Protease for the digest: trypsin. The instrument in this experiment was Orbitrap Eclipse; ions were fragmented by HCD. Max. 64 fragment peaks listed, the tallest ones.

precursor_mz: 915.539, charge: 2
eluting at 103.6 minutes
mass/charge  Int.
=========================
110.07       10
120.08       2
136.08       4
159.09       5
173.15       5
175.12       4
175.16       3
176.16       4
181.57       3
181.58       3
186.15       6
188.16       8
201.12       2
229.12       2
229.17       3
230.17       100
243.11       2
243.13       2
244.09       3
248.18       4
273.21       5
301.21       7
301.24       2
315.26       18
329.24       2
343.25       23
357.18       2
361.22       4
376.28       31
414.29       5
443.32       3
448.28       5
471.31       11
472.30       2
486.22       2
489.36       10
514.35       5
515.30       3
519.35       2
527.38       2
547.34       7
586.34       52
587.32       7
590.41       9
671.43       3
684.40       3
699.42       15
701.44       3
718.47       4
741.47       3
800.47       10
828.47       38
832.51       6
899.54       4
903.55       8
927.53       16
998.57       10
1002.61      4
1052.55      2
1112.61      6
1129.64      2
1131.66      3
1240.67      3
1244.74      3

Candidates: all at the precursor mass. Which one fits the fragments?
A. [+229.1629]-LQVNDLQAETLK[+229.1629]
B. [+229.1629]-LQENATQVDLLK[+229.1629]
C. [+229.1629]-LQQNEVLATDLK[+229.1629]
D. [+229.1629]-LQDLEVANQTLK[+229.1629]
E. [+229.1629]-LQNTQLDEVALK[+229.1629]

Answer: D
Matched b and y ions per candidate: 6 for A, 4 for B, 4 for C, 18 for D and 6 for E.

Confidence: 99%
Fragment ions: int(DL-CO) 201.12; int(DL) 229.12; intact tag 230.17; int(NQ) 243.11; int(LE) 243.13; int(QD) 244.09; a1 315.26; b1 343.25; int(QDL) 357.18; y1 376.28; a2 443.32; b2 471.31; int(QDLE) 486.22; y2 489.36; b3 586.34; y3 590.41; a4 671.43; b4 699.42; y4-NH3 701.44; y4 718.47; a5 800.47; b5 828.47; y5 832.51; a6 899.54; y6 903.55; b6 927.53; b7 998.57; y7 1002.61; b8 1112.61; y8 1131.66; b9 1240.67; y9 1244.74